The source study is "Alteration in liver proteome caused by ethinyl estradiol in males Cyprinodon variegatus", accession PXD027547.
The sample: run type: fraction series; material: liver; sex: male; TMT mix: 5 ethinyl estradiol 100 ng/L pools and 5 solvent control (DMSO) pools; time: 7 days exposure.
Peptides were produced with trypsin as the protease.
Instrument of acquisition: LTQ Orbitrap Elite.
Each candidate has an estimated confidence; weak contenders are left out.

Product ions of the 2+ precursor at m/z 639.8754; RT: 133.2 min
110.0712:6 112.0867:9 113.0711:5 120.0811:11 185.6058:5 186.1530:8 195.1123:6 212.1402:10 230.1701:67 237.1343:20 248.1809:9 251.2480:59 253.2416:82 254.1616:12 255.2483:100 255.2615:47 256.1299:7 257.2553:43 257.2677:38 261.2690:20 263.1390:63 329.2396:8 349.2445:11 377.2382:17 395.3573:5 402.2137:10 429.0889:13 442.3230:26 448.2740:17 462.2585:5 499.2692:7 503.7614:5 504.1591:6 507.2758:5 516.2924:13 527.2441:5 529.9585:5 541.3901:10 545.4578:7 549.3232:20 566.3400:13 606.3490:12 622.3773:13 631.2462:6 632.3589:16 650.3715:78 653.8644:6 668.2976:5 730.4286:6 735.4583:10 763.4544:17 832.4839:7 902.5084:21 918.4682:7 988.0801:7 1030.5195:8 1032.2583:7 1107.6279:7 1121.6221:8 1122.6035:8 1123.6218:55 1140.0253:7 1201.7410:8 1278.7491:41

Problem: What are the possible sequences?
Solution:
* [+229.1629]-FATTIPRPF	99%

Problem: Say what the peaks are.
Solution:
m/z 263.14: y2
m/z 516.29: y4
m/z 730.43: y6
m/z 902.51: y8
m/z 377.24: b1
m/z 448.27: b2
m/z 549.32: b3
m/z 650.37: b4
m/z 763.45: b5
m/z 402.21: y3-17
m/z 499.27: y4-17
m/z 632.36: b4-18
m/z 349.24: a1
m/z 622.38: a4
m/z 735.46: a5
m/z 112.09: R-17 immonium
m/z 120.08: F immonium
m/z 230.17: whole tag

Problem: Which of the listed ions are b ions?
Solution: b1, b2, b3, b4 and b5.

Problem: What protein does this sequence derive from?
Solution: Phenylalanine-4-hydroxylase (A0A3Q2D4E9), residues 427 to 435.